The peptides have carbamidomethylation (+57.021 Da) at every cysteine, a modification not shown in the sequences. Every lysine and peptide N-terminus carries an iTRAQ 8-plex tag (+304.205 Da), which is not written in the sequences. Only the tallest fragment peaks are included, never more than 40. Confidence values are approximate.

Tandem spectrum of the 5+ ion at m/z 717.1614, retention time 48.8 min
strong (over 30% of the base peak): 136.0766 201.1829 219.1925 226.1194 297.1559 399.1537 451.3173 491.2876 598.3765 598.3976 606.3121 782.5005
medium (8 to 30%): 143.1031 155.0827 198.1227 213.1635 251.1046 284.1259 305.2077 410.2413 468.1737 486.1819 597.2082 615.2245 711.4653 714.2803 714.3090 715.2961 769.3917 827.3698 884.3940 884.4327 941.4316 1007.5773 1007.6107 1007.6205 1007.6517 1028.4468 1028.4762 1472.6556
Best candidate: WN[+0.9840]YDGSSTGQAPGEDSEVILYPQAIFK [very likely]
Modifications: deamidation on N2 | Monoisotopic mass: 3580.7823 Da | Observed mass: 3580.771 Da | Order taken from the database: S7-A11, P12-Y21, P22-Q23
Assignments:
mz,ion
136.08,Imm-Y
198.12,int PQ-CO
226.12,int PQ
297.16,int QAP
451.32,y1
486.18,int PGEDS
491.29,b1
598.38,y2
606.31,b2
615.22,int PGEDSE
711.47,y3
769.39,b3
782.50,y4
884.39,b4
941.43,b5
1007.62,y6
1028.48,b6
1472.66,b11

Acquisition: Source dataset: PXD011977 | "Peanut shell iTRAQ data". The material is from Arachis hypogaea. Sample details: run type: fraction series; material: shell; extract: high-pH reversed-phase peptide fraction; itraq channels: mixed treatment conditions. Digestion of the proteins employed trypsin. The mass spectrometer used for acquisition was TripleTOF 5600.